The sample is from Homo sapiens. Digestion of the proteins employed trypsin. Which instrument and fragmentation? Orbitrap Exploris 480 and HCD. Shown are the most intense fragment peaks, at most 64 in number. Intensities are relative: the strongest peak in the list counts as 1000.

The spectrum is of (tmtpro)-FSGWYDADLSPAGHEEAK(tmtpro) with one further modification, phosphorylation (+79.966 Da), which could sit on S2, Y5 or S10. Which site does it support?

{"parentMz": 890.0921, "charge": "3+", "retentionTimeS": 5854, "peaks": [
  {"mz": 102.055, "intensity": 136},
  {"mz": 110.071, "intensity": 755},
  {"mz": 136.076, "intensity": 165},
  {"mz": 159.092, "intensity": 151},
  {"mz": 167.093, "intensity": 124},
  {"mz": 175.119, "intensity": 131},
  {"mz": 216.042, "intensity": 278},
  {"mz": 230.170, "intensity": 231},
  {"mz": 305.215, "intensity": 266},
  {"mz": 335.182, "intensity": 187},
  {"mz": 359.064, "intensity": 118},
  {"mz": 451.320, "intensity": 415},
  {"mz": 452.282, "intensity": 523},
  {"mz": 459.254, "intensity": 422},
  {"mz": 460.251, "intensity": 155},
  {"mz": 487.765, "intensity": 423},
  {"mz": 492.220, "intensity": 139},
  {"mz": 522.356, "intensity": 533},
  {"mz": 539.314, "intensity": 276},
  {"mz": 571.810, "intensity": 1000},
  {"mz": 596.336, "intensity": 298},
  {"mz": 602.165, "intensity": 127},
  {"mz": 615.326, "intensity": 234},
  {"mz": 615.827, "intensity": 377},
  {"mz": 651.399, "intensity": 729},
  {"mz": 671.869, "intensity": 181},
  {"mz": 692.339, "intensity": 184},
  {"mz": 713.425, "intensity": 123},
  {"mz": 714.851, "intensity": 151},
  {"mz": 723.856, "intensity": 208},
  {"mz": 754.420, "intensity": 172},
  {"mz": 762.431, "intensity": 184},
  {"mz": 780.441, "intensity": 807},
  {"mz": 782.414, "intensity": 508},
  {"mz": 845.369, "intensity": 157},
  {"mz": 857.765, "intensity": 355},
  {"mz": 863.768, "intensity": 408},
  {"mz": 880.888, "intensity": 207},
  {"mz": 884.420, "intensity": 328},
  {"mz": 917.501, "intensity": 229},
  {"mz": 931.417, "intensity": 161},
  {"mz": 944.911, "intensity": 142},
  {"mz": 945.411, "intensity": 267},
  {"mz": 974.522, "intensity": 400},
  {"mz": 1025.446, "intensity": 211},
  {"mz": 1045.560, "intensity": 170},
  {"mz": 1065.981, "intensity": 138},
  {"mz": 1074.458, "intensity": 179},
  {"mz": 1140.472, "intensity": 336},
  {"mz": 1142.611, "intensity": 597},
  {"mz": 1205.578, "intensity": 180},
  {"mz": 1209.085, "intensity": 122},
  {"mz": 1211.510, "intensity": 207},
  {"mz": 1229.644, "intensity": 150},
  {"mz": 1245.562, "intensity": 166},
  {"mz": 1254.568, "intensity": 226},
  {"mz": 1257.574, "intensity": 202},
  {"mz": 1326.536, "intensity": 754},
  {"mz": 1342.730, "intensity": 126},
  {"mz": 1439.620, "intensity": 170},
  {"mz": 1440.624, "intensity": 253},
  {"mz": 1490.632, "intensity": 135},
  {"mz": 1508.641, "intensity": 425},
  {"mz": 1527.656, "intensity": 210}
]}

Site: Y5. Peptide: (tmtpro)-FSGWY(ph)DADLSPAGHEEAK(tmtpro). Ion(s) b2 at 539.314, b3 at 596.336 and b4 at 782.414: match for Y5, no match for S2. Localization to Y5 is in line with y9^2 at 615.326, b6 at 1140.472 and b8 at 1326.536; localization to S10 is not.

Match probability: 0.99
Peak labels: y1 at 451.320; y2 at 522.356; y3 at 651.399; y4 at 780.441; y5 at 917.501; y5^2 at 459.254; y6 at 974.522; y6^2 at 487.765; y7 at 1045.560; y8 at 1142.611; y8^2 at 571.810; y9 at 1229.644; y9^2 at 615.326; y10 at 1342.730; y10^2 at 671.869; b1 at 452.282; b2 at 539.314; b3 at 596.336; b4 at 782.414; b5 at 1025.446; b6 at 1140.472; b7 at 1211.510; b8 at 1326.536; b9 at 1439.620; b14^2 at 944.911; y4-H2O at 762.431; b10-H2O at 1508.641; a4 at 754.420; parent-NH3^3 at 884.420; int Y(ph)D at 359.064; int PAGHE at 492.220; int GWY(ph)D at 602.165; imm E at 102.055; imm H at 110.071; imm Y at 136.076; imm W at 159.092; imm Y(ph) at 216.042; tag ion at 305.215; b14^2+i at 945.411; b9+i at 1440.624